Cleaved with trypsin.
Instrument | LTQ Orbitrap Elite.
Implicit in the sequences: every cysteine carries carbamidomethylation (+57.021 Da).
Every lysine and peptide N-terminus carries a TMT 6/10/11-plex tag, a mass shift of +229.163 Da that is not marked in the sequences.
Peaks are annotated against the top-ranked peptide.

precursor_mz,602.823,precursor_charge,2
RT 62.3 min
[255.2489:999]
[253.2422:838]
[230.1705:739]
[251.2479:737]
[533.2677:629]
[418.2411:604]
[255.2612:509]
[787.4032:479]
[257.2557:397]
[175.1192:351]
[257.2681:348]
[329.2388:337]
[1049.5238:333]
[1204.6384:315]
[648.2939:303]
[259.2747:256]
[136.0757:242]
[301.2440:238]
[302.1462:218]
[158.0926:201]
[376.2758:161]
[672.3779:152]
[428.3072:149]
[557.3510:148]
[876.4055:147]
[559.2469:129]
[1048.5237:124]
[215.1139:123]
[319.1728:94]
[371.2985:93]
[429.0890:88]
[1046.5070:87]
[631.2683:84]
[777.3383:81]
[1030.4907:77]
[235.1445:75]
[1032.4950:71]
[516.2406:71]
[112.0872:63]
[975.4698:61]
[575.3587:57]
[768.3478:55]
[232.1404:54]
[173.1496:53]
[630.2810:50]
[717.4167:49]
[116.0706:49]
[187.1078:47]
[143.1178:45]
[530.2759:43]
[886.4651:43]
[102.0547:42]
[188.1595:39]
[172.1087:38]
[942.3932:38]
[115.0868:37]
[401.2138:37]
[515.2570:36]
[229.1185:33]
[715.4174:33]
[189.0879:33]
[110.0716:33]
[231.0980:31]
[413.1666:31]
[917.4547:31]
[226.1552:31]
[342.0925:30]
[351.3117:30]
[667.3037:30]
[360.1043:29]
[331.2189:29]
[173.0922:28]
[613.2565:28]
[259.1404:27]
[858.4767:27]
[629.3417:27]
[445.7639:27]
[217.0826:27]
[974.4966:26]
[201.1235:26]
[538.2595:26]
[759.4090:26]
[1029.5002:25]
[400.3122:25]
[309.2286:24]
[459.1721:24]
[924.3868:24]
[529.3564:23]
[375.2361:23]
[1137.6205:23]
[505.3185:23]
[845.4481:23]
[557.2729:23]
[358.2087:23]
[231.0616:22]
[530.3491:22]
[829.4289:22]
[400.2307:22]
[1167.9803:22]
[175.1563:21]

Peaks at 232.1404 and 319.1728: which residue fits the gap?
It works out to 87.0324, which fits serine (S) (residue mass 87.0320).

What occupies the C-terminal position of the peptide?
Arginine (R).

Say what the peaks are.
ion	m/z
y1	175.1192
y2	232.1404
y3	319.1728
y4	418.2411
y5	533.2677
y6	648.2939
y7	777.3383
y8	876.4055
b1	329.2388
b2	428.3072
b3	557.3510
b4	672.3779
b5	787.4032
b6	886.4651
y1-NH3	158.0926
y2-NH3	215.1139
y3-NH3	302.1462
y4-H2O	400.2307
y4-NH3	401.2138
y5-H2O	515.2570
y5-NH3	516.2406
y6-H2O	630.2810
y6-NH3	631.2683
a1	301.2440
a2	400.3122
a3	529.3564
a5	759.4090
a6	858.4767
p	1204.6384
int EN(+0.98)D-H2O	342.0925
int EN(+0.98)D	360.1043
int VEN(+0.98)D	459.1721
immonium E	102.0547
immonium R-NH3	112.0872
intact tag	230.1705

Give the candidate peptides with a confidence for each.
VVEN(+0.98)DVSGR
Confidence in the match: 99%
Other candidates: none close

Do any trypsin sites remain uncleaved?
None were missed.

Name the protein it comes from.
Microsomal triglyceride transfer protein (A0A3Q2CVG4), residues 168 to 176.